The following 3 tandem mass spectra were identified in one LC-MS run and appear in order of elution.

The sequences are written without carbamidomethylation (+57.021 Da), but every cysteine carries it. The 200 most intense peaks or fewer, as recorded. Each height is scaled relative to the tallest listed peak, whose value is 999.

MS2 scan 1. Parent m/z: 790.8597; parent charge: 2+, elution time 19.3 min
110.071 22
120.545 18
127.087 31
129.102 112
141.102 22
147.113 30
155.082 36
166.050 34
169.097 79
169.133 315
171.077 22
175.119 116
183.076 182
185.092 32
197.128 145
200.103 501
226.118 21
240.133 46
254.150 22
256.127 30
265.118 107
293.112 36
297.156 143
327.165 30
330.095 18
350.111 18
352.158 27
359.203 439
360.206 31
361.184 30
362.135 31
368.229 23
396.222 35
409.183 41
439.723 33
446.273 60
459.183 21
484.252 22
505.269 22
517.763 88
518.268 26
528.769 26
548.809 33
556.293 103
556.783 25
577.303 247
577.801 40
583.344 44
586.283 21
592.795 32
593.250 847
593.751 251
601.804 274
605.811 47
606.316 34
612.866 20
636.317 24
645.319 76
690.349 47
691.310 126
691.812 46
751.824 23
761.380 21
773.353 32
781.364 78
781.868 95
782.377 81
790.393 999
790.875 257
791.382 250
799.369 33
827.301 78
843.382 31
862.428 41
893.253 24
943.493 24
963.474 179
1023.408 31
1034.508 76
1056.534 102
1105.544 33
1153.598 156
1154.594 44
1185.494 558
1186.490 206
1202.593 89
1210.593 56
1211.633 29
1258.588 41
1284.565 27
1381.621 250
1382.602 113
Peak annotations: y1 at 175.119; y3 at 359.203; y7 at 799.369; y10 at 1185.494; y10(2+) at 593.250; y11 at 1284.565; y12 at 1381.621; y12(2+) at 691.310; b2 at 200.103; b3 at 297.156; b4 at 396.222; y7-18 at 781.364; b2-17 at 183.076; a4 at 368.229; internal PV-28 at 169.133; internal PS at 185.092; internal PV at 197.128; internal QP at 226.118; imm H at 110.071; y3 isotope at 360.206; y10(2+) isotope at 593.751; y12(2+) isotope at 691.812; y10 isotope at 1186.490
Leading candidate: AQPVPCETHSDPSR
Chance of being right: 90%
Other contenders: none found
Formula: C64H101N21O24S
Calculated monoisotopic mass: 1579.7049 Da
Share of listed intensity explained: 47%

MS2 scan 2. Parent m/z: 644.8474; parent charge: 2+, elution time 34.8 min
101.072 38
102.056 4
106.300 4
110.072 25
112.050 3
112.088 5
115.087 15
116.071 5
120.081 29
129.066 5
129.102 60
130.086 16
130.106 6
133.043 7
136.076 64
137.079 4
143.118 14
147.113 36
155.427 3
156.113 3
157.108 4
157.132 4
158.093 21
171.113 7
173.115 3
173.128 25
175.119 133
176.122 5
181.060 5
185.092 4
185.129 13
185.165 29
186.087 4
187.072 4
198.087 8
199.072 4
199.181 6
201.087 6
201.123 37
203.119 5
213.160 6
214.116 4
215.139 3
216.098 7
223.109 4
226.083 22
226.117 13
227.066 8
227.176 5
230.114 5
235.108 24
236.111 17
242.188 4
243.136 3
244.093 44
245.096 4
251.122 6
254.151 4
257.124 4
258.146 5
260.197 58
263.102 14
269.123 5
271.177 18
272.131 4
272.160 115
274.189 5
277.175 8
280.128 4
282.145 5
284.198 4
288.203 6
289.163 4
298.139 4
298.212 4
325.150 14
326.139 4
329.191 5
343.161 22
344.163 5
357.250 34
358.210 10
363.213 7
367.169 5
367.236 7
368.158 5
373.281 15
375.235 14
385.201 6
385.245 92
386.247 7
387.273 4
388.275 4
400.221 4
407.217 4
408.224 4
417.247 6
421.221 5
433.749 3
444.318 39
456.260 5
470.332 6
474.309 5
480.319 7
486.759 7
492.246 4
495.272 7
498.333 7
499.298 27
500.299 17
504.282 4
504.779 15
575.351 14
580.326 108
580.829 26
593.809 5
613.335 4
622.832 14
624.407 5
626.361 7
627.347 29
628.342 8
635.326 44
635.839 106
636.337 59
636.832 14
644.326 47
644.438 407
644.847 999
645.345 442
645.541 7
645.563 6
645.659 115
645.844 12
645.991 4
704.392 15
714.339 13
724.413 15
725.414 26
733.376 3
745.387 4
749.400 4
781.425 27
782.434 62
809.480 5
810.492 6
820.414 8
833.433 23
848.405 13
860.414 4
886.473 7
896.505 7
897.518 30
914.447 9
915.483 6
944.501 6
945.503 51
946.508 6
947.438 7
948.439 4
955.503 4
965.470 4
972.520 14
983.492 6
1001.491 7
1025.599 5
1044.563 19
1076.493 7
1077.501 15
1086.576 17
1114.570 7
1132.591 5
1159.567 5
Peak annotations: y1 at 175.119; y2 at 288.203; y3 at 375.235; y4 at 474.309; y5 at 575.351; y6 at 704.392; y7 at 833.433; y8(2+) at 495.272; y10(2+) at 580.326; b2 at 187.072; b4 at 456.260; b6 at 714.339; b8 at 914.447; b9 at 1001.491; b10 at 1114.570; y1-18 at 157.108; y1-17 at 158.093; y2-17 at 271.177; y3-17 at 358.210; y8-17 at 972.520; y8-17(2+) at 486.759; b3-18 at 282.145; b9-18(2+) at 492.246; a1 at 102.056; a3 at 272.160; a10 at 1086.576; parent-18(2+) at 635.839; parent(2+) at 644.847; imm R-17 at 112.088; y1 isotope at 176.122; y10(2+) isotope at 580.829; parent-18(2+) isotope at 636.337; parent(2+) isotope at 645.345
Leading candidate: EGIREETVSLR
Chance of being right: 99%
Other contenders: none found
Formula: C53H93N17O20
Calculated monoisotopic mass: 1287.6783 Da
Share of listed intensity explained: 49%

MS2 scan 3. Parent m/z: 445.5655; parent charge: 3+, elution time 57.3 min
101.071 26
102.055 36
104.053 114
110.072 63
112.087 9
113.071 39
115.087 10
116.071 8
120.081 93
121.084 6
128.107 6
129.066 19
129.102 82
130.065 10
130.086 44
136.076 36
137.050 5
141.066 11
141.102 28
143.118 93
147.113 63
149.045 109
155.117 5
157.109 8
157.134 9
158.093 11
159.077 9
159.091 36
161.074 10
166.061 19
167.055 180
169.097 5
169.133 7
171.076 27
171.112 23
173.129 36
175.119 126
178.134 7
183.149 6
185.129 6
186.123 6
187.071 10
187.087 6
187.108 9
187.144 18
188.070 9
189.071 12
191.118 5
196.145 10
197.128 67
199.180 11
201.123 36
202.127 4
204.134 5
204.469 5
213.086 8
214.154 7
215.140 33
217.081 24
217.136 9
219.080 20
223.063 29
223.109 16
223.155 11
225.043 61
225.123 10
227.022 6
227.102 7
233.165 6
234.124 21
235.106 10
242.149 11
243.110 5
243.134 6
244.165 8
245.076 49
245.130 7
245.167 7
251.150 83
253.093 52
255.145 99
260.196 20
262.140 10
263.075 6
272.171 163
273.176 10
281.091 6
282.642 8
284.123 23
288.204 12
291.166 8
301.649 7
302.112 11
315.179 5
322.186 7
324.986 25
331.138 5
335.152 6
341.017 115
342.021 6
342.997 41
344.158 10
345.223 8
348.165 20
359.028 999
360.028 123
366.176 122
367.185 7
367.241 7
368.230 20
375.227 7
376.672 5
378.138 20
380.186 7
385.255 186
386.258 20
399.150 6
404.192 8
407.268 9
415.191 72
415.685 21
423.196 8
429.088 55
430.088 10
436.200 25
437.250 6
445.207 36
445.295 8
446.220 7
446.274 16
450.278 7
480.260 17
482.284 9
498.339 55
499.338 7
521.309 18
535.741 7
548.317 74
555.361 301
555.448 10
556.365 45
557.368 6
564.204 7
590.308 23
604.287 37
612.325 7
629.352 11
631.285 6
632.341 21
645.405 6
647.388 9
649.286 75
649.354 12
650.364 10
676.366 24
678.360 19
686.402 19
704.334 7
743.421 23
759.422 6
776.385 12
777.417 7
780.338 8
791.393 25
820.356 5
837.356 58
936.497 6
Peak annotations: y1 at 175.119; y2 at 272.171; y3 at 385.255; y4 at 498.339; y5 at 555.361; y6 at 686.402; y7 at 743.421; b2 at 251.150; b3 at 366.176; b7 at 780.338; b8 at 837.356; y1-18 at 157.109; y1-17 at 158.093; y2-17 at 255.145; y3-17 at 368.230; b3-18 at 348.165; b6-18 at 631.285; a2 at 223.155; internal PEG at 284.123; internal DPEG at 399.150; imm E at 102.055; imm M at 104.053; imm H at 110.072; imm R-17 at 112.087; y2 isotope at 273.176; y3 isotope at 386.258; y4 isotope at 499.338; y5 isotope at 556.365; y5 2nd isotope at 557.368
Leading candidate: LHDPEGMGIIPR
Chance of being right: 90%
Other contenders: none found
Formula: C58H95N17O17S
Calculated monoisotopic mass: 1333.6813 Da
Share of listed intensity explained: 30%

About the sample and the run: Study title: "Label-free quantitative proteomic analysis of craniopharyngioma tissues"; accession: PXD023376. The biological source of the sample is Homo sapiens. Recorded for this sample: material: tumor tissue; clinical group: adamantinomatous craniopharyngioma. Proteins were proteolysed with trypsin. Acquired on Q Exactive Plus with HCD.